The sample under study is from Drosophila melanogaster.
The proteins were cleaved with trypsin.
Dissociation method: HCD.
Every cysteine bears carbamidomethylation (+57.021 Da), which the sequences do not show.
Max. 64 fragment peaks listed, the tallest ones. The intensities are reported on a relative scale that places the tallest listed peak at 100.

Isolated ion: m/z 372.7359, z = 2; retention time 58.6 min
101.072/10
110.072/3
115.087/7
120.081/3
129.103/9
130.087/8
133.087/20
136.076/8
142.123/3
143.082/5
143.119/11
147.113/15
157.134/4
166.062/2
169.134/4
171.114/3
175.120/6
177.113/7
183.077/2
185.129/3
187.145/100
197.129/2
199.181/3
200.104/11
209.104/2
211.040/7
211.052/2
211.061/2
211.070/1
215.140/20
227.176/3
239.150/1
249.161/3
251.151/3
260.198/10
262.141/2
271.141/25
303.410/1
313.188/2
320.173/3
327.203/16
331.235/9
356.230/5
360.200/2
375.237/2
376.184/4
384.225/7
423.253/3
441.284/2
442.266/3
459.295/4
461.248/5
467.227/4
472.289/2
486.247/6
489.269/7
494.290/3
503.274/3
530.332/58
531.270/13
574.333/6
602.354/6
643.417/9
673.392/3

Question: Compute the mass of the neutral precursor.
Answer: 743.457 Da. Working: subtract the proton mass 1.00728 from the m/z, then multiply by 2.

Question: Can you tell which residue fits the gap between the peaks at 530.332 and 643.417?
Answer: Peak-to-peak difference 113.085; matches leucine or isoleucine (L/I), residue mass 113.084.

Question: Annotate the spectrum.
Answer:
m/z 147.11: y1 +K
m/z 260.20: y2 +I
m/z 331.24: y3 +A
m/z 459.30: y4 +Q
m/z 530.33: y5 +A
m/z 643.42: y6 +L
m/z 215.14: b2 +TL
m/z 129.10: y1-H2O
m/z 130.09: y1-NH3
m/z 441.28: y4-H2O
m/z 442.27: y4-NH3
m/z 197.13: b2-H2O
m/z 187.15: a2
m/z 157.13: internal LA-CO
m/z 185.13: internal LA
m/z 200.10: internal AQ
m/z 271.14: internal AQA
m/z 313.19: internal LAQ
m/z 384.23: internal LAQA
m/z 101.07: imm Q

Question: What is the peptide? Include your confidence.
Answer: TLAQAIK, probability 99%